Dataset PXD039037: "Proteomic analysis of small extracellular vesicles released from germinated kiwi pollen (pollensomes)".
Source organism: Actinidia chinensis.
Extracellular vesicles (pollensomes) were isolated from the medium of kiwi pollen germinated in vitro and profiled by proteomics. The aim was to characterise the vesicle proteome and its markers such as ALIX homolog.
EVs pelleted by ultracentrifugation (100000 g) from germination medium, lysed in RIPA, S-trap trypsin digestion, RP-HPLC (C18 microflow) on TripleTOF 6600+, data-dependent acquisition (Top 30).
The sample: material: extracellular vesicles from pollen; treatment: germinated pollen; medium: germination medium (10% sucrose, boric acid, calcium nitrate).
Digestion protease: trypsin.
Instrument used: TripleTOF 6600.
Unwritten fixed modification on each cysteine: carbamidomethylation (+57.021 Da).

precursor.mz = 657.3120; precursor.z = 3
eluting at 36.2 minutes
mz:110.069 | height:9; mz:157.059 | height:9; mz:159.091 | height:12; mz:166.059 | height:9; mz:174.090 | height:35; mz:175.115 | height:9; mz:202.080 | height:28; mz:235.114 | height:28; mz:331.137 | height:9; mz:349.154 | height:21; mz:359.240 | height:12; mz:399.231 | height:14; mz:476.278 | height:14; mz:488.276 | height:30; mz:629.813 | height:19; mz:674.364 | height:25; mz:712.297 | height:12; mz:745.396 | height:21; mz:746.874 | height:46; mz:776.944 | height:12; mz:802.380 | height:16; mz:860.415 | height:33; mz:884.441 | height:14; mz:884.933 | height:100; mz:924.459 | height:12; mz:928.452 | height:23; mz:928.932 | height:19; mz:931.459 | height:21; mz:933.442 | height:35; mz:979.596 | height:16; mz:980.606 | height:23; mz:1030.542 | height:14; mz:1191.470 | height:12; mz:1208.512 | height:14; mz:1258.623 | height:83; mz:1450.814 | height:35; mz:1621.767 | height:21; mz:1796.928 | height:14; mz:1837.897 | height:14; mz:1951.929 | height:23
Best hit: NSFEPHPMVADAWEALR
Conf.: 0.99
Mods: none
Calculated mass: 1968.9152 Da
Mass error: -0.5 ppm
Bond coverage: 12 of 16
Neutral mass: 1968.914 Da
Order taken from the database: P5-H6, P7-M8, A15-R17
Annotated peaks:
m/z 359.240: y3
m/z 488.276: y4
m/z 674.364: y5
m/z 745.396: y6
m/z 860.415: y7
m/z 931.459: y8
m/z 1030.542: y9
m/z 1258.623: y11
m/z 629.813: y11++
m/z 746.874: y13++
m/z 1621.767: y14
m/z 884.933: y15++
m/z 928.452: y16++
m/z 202.080: b2
m/z 349.154: b3
m/z 712.297: b6
m/z 802.380: y14-H2O++
m/z 1837.897: y16-H2O
m/z 331.137: b3-H2O
m/z 1208.512: b11-NH3
m/z 174.090: a2
m/z 110.069: imm. H
m/z 159.091: imm. W